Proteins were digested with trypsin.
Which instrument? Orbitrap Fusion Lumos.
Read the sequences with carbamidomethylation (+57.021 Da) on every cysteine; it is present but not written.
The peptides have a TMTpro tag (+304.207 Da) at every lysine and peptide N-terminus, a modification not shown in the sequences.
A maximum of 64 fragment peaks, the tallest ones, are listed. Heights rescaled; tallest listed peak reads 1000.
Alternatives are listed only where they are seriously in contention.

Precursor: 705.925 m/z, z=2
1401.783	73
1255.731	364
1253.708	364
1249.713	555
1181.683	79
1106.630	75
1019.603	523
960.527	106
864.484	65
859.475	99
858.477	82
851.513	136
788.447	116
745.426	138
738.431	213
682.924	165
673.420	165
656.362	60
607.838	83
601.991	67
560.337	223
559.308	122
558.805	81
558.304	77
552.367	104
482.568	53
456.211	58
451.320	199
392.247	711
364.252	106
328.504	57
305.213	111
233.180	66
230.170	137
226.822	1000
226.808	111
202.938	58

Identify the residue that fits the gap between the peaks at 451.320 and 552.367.
A difference of 101.047 is observed; it matches threonine (T), residue mass 101.048.

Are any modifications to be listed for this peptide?
Yes, this peptide has formylation on S5.

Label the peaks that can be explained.
451.320 y1 +K | 552.367 y2 +T | 738.431 y4 +S(+27.99)A | 851.513 y5 +I | 1019.603 y7 +PA | 392.247 b1 +S | 560.337 b3 +PA | 673.420 b4 +I | 788.447 b5 +S(+27.99) | 859.475 b6 +A | 960.527 b7 +T | 364.252 a1 | 305.213 cleaved tag

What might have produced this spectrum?
SPAIS(+27.99)ATK
Probability: 0.90
Close rivals: none

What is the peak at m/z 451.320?
m/z 451.320 is due to y1, that is, the last residue (K), charge 1+.